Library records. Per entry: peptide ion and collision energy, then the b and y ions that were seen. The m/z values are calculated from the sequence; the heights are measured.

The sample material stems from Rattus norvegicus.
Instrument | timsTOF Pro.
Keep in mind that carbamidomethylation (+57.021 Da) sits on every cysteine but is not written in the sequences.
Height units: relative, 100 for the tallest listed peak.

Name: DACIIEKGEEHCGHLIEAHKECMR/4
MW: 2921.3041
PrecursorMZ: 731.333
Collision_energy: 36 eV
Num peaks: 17
430.697 27 y6++
460.186 30 b4+
466.215 55 y7++
573.270 64 b5+
595.233 89 y4+
712.350 47 y11++
723.328 100 y5+
740.861 55 y12++
818.846 87 b14++
820.876 39 y13++
860.387 31 y6+
875.388 89 b15++
931.424 8 y7+
953.927 41 y15++
996.451 38 b17++
1031.970 58 b18++
1046.959 45 y17++

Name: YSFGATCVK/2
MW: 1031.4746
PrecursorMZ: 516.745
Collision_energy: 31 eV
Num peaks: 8
246.181 98 y2+
406.212 95 y3+
507.260 21 y4+
526.230 51 b5+
578.297 56 y5+
635.318 88 y6+
782.387 100 y7+
869.419 51 y8+

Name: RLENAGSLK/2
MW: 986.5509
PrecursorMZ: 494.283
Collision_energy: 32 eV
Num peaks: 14
260.197 15 y2+
270.192 13 b2+
347.229 16 y3+
399.235 15 b3+
404.250 21 y4+
475.287 6 y5+
513.278 32 b4+
584.315 18 b5+
589.330 16 y6+
641.337 54 b6+
718.373 4 y7+
728.369 100 b7+
831.457 6 y8+
841.453 31 b8+

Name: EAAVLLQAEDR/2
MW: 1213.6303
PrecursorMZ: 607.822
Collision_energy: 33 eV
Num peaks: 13
272.124 45 b3+
290.146 37 y2+
371.193 25 b4+
419.188 28 y3+
484.277 53 b5+
490.226 55 y4+
597.361 28 b6+
618.284 88 y5+
731.368 65 y6+
796.456 6 b8+
844.452 100 y7+
943.521 51 y8+
1014.558 23 y9+

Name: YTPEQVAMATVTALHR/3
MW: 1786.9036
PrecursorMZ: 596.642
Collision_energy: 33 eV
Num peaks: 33
213.135 5 y3++
248.653 4 y4++
265.118 7 b2+
299.177 17 y5++
312.178 11 y2+
348.711 5 y6++
399.235 8 y7++
425.262 22 y3+
434.754 8 y8++
491.214 4 b4+
496.299 36 y4+
500.274 8 y9++
535.792 13 y10++
585.327 5 y11++
597.347 100 y5+
619.272 7 b5+
649.356 16 y12++
696.415 50 y6+
713.877 7 y13++
718.341 11 b6+
762.404 48 y14++
789.378 7 b7+
797.463 48 y7+
812.927 6 y15++
868.500 37 y8+
920.418 2 b8+
991.455 2 b9+
999.540 31 y9+
1070.578 29 y10+
1092.503 2 b10+
1169.646 5 y11+
1297.704 3 y12+
1426.747 1 y13+